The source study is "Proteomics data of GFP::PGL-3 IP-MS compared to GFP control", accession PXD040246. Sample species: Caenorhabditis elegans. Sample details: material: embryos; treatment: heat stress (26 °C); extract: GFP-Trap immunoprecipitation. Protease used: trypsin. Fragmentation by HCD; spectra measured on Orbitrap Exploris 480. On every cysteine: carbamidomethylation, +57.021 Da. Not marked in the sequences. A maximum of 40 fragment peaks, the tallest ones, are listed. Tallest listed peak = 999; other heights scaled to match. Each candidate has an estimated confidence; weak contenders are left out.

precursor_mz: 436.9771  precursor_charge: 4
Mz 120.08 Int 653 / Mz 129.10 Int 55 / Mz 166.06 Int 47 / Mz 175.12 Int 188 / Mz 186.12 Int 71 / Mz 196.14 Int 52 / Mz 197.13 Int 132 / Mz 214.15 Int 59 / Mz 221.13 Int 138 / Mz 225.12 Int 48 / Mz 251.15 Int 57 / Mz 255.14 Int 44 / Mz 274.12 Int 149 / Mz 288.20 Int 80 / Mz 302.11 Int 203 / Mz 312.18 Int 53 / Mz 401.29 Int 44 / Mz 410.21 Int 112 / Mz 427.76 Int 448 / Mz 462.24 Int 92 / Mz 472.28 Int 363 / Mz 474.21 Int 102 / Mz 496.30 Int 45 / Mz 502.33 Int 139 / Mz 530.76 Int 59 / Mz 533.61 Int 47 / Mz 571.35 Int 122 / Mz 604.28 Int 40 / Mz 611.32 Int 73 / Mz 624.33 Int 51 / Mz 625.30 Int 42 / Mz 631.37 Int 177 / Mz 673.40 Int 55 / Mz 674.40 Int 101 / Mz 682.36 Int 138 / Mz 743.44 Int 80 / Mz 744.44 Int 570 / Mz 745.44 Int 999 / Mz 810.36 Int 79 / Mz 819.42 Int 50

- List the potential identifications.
  1. FNVHDVTLHADAIHR (confident)

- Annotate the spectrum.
  175.12 [y1]; 312.18 [y2]; 496.30 [y4]; 611.32 [y5]; 682.36 [y6]; 819.42 [y7]; 410.21 [y7++]; 624.33 [y11++]; 462.24 [y12+++]; 625.30 [b11++]; 120.08 [F immonium]

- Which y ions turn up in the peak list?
  y1, y2, y4, y5, y6, y7, y11 and y12.

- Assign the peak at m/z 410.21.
  At m/z 410.21: y7++, corresponding to the last 7 residues (HADAIHR), charge 2+.